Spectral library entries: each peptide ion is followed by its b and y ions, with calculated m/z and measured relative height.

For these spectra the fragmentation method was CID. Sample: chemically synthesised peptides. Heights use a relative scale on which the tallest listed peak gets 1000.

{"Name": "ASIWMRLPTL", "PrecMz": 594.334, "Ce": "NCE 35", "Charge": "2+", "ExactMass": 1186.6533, "data": {"233.150": [30, "y2"], "272.160": [50, "b3"], "300.197": [50, "y5++"], "330.202": [450, "y3"], "429.736": [30, "b7++"], "443.286": [200, "y4"], "458.240": [320, "b4"], "478.263": [130, "b8++"], "515.299": [410, "y8++"], "528.787": [540, "b9++"], "558.815": [110, "y9++"], "599.388": [130, "y5"], "730.428": [520, "y6"], "745.381": [240, "b6"], "858.465": [1000, "b7"], "916.507": [620, "y7"], "955.518": [10, "b8"], "1029.591": [30, "y8"], "1056.566": [40, "b9"]}}

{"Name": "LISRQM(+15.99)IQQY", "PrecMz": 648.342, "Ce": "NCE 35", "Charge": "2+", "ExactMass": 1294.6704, "data": {"227.175": [66, "b2"], "310.140": [374, "y2"], "314.207": [11, "b3"], "373.205": [22, "b6++"], "429.747": [22, "b7++"], "438.198": [187, "y3"], "470.309": [77, "b4"], "493.776": [209, "b8++"], "535.258": [165, "y8++"], "551.282": [77, "y4"], "557.805": [1000, "b9++"], "591.800": [22, "y9++"], "598.367": [77, "b5"], "698.318": [33, "y5"], "745.403": [220, "b6"], "826.376": [33, "y6"], "858.487": [714, "b7"], "982.477": [33, "y7"], "986.545": [736, "b8"], "1069.510": [209, "y8"], "1114.604": [22, "b9"]}}

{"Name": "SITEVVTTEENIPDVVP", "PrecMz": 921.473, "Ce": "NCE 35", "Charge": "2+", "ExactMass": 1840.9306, "data": {"526.287": [250, "y5"], "530.282": [107, "b5"], "629.350": [429, "b6"], "639.371": [36, "y6"], "730.398": [143, "b7"], "831.446": [143, "b8"], "882.457": [179, "y8"], "960.488": [143, "b9"], "1011.499": [179, "y9"], "1112.547": [107, "y10"], "1203.574": [107, "b11"], "1213.595": [321, "y11"], "1312.663": [143, "y12"], "1316.658": [1000, "b12"], "1528.738": [71, "b14"], "1627.806": [250, "b15"], "1726.875": [250, "b16"]}}

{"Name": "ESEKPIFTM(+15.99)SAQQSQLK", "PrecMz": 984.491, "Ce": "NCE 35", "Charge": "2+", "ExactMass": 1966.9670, "data": {"474.219": [21, "b4"], "475.287": [64, "y4"], "603.346": [64, "y5"], "684.356": [106, "b6"], "731.405": [85, "y6"], "747.351": [64, "b13++"], "802.442": [85, "y7"], "811.932": [319, "y14++"], "831.425": [85, "b7"], "876.453": [64, "y15++"], "889.474": [170, "y8"], "911.438": [128, "b16++"], "919.969": [234, "y16++"], "932.472": [64, "b8"], "1036.509": [85, "y9"], "1137.557": [255, "y10"], "1237.577": [43, "b11"], "1284.625": [404, "y11"], "1365.635": [85, "b12"], "1397.709": [43, "y12"], "1493.694": [43, "b13"], "1494.762": [1000, "y13"]}}

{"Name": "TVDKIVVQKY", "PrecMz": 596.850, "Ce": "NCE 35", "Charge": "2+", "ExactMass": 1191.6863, "data": {"182.081": [50, "y1"], "201.123": [180, "b2"], "279.168": [20, "b5++"], "310.176": [560, "y2"], "316.150": [140, "b3"], "328.703": [20, "b6++"], "378.237": [20, "b7++"], "438.235": [250, "y3"], "439.279": [230, "y7++"], "442.266": [30, "b8++"], "444.245": [220, "b4"], "496.792": [680, "y8++"], "506.314": [170, "b9++"], "537.303": [560, "y4"], "546.327": [90, "y9++"], "557.329": [610, "b5"], "636.372": [630, "y5"], "656.398": [790, "b6"], "749.456": [530, "y6"], "755.466": [880, "b7"], "877.551": [230, "y7"], "883.525": [1000, "b8"], "992.578": [650, "y8"], "1011.620": [180, "b9"]}}

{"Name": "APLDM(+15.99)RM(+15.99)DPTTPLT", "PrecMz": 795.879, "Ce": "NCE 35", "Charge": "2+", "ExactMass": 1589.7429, "data": {"282.181": [20, "b3"], "330.202": [430, "y3"], "397.208": [70, "b4"], "431.250": [110, "y4"], "481.707": [20, "b8++"], "524.261": [20, "y9++"], "530.234": [20, "b9++"], "532.298": [10, "y5"], "544.244": [30, "b5"], "580.757": [40, "b10++"], "597.778": [30, "y10++"], "629.350": [430, "y6"], "631.281": [220, "b11++"], "655.292": [30, "y11++"], "679.808": [100, "b12++"], "700.345": [100, "b6"], "711.834": [40, "y12++"], "736.350": [1000, "b13++"], "744.377": [40, "y7"], "760.360": [250, "y13++"], "847.380": [80, "b7"], "891.413": [50, "y8"], "962.407": [720, "b8"], "1047.514": [30, "y9"], "1059.460": [30, "b9"], "1160.507": [190, "b10"], "1194.549": [130, "y10"], "1261.555": [880, "b11"], "1309.576": [80, "y11"], "1422.660": [20, "y12"]}}

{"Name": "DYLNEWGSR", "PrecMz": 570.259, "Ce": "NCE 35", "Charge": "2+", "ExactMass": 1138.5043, "data": {"253.130": [111, "y4++"], "262.151": [222, "y2"], "279.098": [639, "b2"], "319.172": [500, "y3"], "374.672": [500, "y6++"], "392.182": [361, "b3"], "431.214": [306, "y7++"], "505.252": [917, "y4"], "506.225": [361, "b4"], "512.746": [250, "y8++"], "634.294": [389, "y5"], "635.267": [389, "b5"], "748.337": [1000, "y6"], "821.346": [194, "b6"], "861.421": [806, "y7"], "878.368": [83, "b7"]}}

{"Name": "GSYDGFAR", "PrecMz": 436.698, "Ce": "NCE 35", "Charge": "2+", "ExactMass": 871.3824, "data": {"145.061": [90, "b2"], "175.119": [90, "y1"], "246.156": [140, "y2"], "308.124": [60, "b3"], "364.672": [1000, "y6++"], "393.224": [140, "y3"], "408.188": [110, "y7++"], "423.151": [400, "b4"], "450.246": [610, "y4"], "480.173": [40, "b5"], "565.273": [730, "y5"], "627.241": [60, "b6"], "698.278": [70, "b7"], "728.336": [440, "y6"]}}

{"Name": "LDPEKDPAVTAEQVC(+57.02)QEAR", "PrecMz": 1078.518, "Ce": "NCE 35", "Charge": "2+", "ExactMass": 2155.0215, "data": {"663.288": [20, "y5"], "698.336": [40, "b6"], "851.415": [40, "y15++"], "890.415": [20, "y7"], "891.422": [10, "b16++"], "955.944": [40, "b17++"], "965.494": [1000, "b9"], "1019.457": [10, "y8"], "1090.495": [20, "y9"], "1191.542": [60, "y10"], "1266.621": [10, "b12"], "1458.701": [100, "y13"], "1573.728": [30, "y14"]}}

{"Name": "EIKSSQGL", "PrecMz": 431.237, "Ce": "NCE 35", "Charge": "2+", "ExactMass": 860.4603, "data": {"132.102": [273, "y1"], "189.123": [1000, "y2"], "243.134": [182, "b2"], "317.182": [182, "y3"], "365.690": [727, "b7++"], "404.214": [636, "y4"], "491.246": [273, "y5"], "619.341": [636, "y6"], "730.373": [91, "b7"]}}

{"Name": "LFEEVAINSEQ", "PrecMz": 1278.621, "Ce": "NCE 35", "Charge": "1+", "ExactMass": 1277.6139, "data": {"390.202": [30, "b3"], "477.194": [60, "y4"], "519.245": [60, "b4"], "590.278": [260, "y5"], "618.313": [30, "b5"], "661.315": [330, "y6"], "689.350": [550, "b6"], "760.384": [100, "y7"], "802.435": [1000, "b7"], "889.426": [100, "y8"], "916.477": [300, "b8"], "1003.509": [420, "b9"], "1018.469": [120, "y9"], "1132.552": [760, "b10"], "1165.537": [40, "y10"]}}

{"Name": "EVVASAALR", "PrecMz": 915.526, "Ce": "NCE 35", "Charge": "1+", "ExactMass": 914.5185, "data": {"288.203": [30, "y2"], "328.187": [30, "b3"], "359.240": [60, "y3"], "399.224": [60, "b4"], "430.277": [110, "y4"], "486.256": [40, "b5"], "517.309": [100, "y5"], "557.293": [130, "b6"], "588.346": [80, "y6"], "628.330": [230, "b7"], "687.415": [80, "y7"], "741.414": [90, "b8"], "786.483": [1000, "y8"]}}

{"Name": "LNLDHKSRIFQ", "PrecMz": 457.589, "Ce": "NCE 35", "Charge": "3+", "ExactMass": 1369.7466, "data": {"147.076": [60, "y1"], "228.134": [300, "b2"], "294.145": [40, "y2"], "341.218": [50, "b3"], "361.203": [30, "b6++"], "389.732": [70, "y6++"], "404.719": [10, "b7++"], "482.770": [10, "b8++"], "515.775": [280, "y8++"], "539.312": [40, "b9++"], "563.330": [360, "y4"], "572.317": [1000, "y9++"], "593.304": [20, "b5"], "612.846": [250, "b10++"], "629.339": [820, "y10++"], "650.362": [170, "y5"], "778.457": [50, "y6"]}}